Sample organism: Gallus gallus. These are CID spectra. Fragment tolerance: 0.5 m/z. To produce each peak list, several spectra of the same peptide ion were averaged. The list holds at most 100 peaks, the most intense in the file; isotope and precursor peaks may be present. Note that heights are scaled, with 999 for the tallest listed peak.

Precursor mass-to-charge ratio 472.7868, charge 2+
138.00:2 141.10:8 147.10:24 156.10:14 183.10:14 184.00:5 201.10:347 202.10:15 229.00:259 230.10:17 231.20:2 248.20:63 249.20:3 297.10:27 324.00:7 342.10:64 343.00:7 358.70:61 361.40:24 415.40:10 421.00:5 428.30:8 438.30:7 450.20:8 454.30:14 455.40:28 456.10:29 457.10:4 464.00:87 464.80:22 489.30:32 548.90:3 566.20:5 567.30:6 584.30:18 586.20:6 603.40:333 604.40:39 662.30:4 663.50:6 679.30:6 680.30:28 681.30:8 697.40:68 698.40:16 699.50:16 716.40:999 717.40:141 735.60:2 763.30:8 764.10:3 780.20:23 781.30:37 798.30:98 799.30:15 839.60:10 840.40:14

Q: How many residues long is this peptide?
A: The peptide has 8 residues.

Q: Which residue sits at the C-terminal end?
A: It is lysine (K).

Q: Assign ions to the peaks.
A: 147.10: y1 | 248.20: y2 | 361.40: y3 | 603.40: y5 | 716.40: y6 | 358.70: y6^2 | 229.00: b2 | 342.10: b3 | 455.40: b4 | 697.40: b6 | 798.30: b7 | 201.10: a2 | 464.00: precursor-18^2 | 604.40: y5+i | 717.40: y6+i | 799.30: b7+i

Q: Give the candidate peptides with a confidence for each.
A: EVLLELTK (0.99)

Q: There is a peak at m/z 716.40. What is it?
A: What appears at m/z 716.40 is y6, namely the last 6 residues (LLELTK), charge 1+.

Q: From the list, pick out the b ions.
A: b2, b3, b4, b6 and b7.

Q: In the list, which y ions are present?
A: y1, y2, y3, y5 and y6.